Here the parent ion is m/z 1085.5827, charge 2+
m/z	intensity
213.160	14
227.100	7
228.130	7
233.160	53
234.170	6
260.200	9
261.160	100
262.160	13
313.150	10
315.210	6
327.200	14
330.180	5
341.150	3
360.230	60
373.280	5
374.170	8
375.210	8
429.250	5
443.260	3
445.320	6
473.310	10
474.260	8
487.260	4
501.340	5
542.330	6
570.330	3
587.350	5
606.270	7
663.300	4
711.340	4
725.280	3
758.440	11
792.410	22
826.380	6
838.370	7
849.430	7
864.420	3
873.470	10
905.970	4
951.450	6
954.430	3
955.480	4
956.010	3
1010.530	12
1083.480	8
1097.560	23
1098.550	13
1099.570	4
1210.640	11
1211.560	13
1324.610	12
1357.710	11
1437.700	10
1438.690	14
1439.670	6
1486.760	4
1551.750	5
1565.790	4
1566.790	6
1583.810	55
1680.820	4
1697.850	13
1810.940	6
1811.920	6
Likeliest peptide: FIVLNPEFLSHDQEQLIK
Certainty: very strong, 99%
Modifications: none
Calculated monoisotopic mass: 2169.1470 Da
Error: +1.8 ppm
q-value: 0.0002
Organism: Rattus norvegicus
Precursor neutral mass: 2169.151 Da
Termini: one end was not made by the enzyme
Ion assignments:
IV internal	213.16
y2	260.20
b2	261.16
b3	360.23
y3	373.28
PEF internal	374.17
a4	445.32
b4	473.31
y4	501.34
b5-NH3	570.33
b5	587.35
y6	758.44
y13^2+	792.41
y14^2+	849.43
y7	873.47
y15^2+	905.97
y8	1010.53
y9	1097.56
y10	1210.64
y11	1357.71
y12	1486.76
y13-H2O	1565.79
y13-NH3	1566.79
y13	1583.81
y14-NH3	1680.82
y14	1697.85
y15	1810.94

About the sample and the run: The sample under study is from Rattus norvegicus. Primary rat hepatocyte proteins digested and analysed by LC-MS/MS on a Q Exactive HF-X to identify 3-OH-NBP-modified Cys, Lys and Ser sites. The enzyme used for digestion was trypsin. Instrument of acquisition: Q Exactive HF-X.